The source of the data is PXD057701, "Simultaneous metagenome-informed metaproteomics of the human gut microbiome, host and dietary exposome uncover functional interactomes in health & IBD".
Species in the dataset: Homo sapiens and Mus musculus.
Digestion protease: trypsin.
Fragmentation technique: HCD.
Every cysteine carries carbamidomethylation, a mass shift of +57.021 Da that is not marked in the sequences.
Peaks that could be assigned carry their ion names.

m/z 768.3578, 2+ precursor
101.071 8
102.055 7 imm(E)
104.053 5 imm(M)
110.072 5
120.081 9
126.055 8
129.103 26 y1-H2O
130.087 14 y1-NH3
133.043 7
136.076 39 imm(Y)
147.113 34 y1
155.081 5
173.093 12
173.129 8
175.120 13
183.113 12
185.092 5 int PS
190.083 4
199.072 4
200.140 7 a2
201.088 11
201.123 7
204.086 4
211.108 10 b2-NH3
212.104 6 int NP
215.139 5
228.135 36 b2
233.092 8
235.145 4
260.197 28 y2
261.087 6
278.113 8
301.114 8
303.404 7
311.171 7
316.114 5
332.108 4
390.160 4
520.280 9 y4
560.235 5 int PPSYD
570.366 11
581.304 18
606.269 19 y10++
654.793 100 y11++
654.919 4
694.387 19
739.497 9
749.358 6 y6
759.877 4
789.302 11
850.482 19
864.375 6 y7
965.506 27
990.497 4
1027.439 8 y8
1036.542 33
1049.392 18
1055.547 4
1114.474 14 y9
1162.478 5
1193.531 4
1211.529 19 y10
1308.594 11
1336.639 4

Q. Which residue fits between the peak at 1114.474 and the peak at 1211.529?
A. Taking the difference yields 97.055, in agreement with proline (P), residue mass 97.053.

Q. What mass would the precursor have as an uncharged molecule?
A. 1534.701 Da, i.e. (m/z − 1.00728) × 2.

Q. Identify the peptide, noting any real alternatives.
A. LNPPSYDNDMELK
ID confidence: 0.99